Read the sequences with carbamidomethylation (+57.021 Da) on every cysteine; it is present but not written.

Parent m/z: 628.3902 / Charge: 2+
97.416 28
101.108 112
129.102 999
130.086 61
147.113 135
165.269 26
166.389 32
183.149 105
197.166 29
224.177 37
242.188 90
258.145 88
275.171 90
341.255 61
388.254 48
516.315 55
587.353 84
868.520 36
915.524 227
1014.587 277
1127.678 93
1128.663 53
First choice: KLVSQIAQLQK
P(correct): 99%
Also possible: none close
Calculated monoisotopic mass: 1254.7660 Da
Error: -0.1 ppm
Share of listed intensity explained: 90%
Backbone bonds with an ion: 8 of 10
From protein: Uncharacterized protein (NVIE_002240, A0A060HCG6)
Residues: 99-109
Organism: Nitrososphaera viennensis
Observed mass: 1254.766 Da
Order not shown by the fragments: S4-I6
Annotation:
97.416 28 (unknown)
101.108 112 (a1+)
129.102 999 (y1-H2O+)
130.086 61 (y1-NH3+)
147.113 135 (y1+)
165.269 26 (unknown)
166.389 32 (unknown)
183.149 105 (unknown)
197.166 29 (unknown)
224.177 37 (b2-H2O+)
242.188 90 (b2+)
258.145 88 (y2-NH3+)
275.171 90 (y2+)
341.255 61 (b3+)
388.254 48 (y3+)
516.315 55 (y4+)
587.353 84 (y5+)
868.520 36 (b8+)
915.524 227 (y8+)
1014.587 277 (y9+)
1127.678 93 (y10+)
1128.663 53 (unknown)

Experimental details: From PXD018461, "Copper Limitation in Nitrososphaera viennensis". Species of origin: Nitrososphaera viennensis EN76. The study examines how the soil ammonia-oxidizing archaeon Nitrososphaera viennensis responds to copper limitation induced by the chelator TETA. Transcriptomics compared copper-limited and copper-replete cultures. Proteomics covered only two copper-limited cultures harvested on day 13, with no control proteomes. Conditions of this sample: strain: EN76; material: cells; treatment: copper limitation (TETA chelator); time: 13 days; extract: TRIzol protein extract. Digestion protease: trypsin. Mass spectrometer used: Q Exactive Plus. Multiply charged fragments may be listed at their singly charged m/z, since the data were charge-deconvoluted.